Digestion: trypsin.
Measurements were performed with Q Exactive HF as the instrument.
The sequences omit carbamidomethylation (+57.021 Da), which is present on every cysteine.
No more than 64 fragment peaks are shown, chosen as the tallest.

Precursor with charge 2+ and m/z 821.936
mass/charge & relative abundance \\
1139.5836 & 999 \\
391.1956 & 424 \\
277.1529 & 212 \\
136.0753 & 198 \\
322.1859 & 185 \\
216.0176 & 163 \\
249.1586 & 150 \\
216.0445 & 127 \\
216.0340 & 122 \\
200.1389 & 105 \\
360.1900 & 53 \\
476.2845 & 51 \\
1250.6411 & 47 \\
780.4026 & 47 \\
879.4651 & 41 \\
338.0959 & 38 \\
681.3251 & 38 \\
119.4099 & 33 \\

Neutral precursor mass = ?
1641.857 Da; that is (m/z − 1.00728) times 2.

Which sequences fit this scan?
YLNIPYVVFPDFR
Conf.: 99%

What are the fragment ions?
imm(Y) (136.0753); a(2) (249.1586); b(2) (277.1529); y(2) (322.1859); int. PYV (360.1900); b(3) (391.1956); y(5) (681.3251); y(6) (780.4026); y(7) (879.4651); y(9) (1139.5836)

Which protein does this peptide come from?
Transcription-repair-coupling factor (mfd, B9L691, Nautilia profundicola), residues 33 to 45.

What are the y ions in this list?
y2, y5, y6, y7 and y9.